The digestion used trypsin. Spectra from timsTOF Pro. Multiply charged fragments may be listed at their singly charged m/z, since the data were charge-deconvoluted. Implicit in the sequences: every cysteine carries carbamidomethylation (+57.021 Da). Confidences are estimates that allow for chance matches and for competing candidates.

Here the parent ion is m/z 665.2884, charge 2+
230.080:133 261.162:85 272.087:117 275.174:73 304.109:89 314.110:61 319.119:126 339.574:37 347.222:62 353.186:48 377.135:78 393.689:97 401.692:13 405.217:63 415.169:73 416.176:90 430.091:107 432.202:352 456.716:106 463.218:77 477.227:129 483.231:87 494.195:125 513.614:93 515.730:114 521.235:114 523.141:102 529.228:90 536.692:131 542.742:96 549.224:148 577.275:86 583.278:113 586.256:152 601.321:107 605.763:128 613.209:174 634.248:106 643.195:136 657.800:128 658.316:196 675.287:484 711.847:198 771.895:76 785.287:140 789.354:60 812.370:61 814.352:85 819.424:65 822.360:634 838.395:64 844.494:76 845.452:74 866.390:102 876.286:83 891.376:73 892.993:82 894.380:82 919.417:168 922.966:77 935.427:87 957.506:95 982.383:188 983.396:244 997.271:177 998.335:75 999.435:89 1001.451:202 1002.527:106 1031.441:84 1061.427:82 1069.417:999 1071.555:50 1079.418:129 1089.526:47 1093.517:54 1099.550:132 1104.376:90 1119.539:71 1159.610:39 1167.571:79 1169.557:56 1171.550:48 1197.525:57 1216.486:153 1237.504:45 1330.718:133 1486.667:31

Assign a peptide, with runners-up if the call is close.
LFSCFQDPCR
Conf.: 0.99

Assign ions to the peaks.
261.162 b2; 432.202 y3; 675.287 y5; 822.360 y6; 982.383 y7; 1069.417 y8; 1216.486 y9